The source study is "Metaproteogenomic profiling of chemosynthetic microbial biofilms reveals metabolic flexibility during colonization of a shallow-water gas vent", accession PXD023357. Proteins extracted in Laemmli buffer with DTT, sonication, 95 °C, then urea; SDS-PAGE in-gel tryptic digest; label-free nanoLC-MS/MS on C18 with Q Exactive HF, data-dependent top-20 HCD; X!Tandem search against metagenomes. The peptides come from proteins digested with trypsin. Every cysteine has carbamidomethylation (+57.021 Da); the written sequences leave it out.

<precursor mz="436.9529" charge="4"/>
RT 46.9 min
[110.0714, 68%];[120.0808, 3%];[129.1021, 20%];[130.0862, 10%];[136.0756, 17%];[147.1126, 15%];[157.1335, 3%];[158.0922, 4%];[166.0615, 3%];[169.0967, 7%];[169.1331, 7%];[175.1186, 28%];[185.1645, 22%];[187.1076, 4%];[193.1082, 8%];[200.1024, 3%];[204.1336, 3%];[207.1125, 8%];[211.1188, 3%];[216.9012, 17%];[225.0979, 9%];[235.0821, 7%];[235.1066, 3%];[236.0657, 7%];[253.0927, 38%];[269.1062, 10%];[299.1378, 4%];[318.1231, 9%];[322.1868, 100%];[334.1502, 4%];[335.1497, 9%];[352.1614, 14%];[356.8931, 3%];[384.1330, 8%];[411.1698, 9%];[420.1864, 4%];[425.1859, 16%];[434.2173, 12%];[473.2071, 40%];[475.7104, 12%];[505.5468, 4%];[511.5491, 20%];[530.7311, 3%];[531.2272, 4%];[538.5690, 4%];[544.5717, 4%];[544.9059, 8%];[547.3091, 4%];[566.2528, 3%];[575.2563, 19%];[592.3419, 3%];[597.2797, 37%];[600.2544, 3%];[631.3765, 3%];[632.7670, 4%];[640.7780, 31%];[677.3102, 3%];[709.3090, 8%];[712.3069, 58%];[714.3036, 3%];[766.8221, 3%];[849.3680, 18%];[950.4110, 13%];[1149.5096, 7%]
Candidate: IVDHMAQTHDYVCR (confidence 0.99)
Elemental formula: C73H113N23O23S2 | Calculated monoisotopic mass: 1743.7821 Da | Precursor mass error: +0.2 ppm | Explained intensity: 66% | Bond coverage: 12 of 13 | Order not shown by the fragments: A6-Q7
Interpreted peaks: 110.0714 -> Imm-H, 136.0756 -> Imm-Y, 158.0922 -> y1-NH3, 175.1186 -> y1, 185.1645 -> a2, 200.1024 -> int AQ, 225.0979 -> int DH-CO, 253.0927 -> int DH, 269.1062 -> int HM, 318.1231 -> y2-NH3, 335.1497 -> y2, 352.1614 -> int VDH, 384.1330 -> int DHM, 425.1859 -> y6 2+, 434.2173 -> y3, 473.2071 -> y11 3+, 475.7104 -> y7 2+, 511.5491 -> y12 3+, 530.7311 -> y8-H2O 2+, 531.2272 -> y8-NH3 2+, 544.5717 -> y13 3+, 544.9059 -> y13 3+ isotope, 566.2528 -> b10-NH3 2+, 575.2563 -> y9 2+, 597.2797 -> y4, 640.7780 -> y10 2+, 709.3090 -> y11 2+, 712.3069 -> y5, 766.8221 -> y12 2+, 849.3680 -> y6, 950.4110 -> y7, 1149.5096 -> y9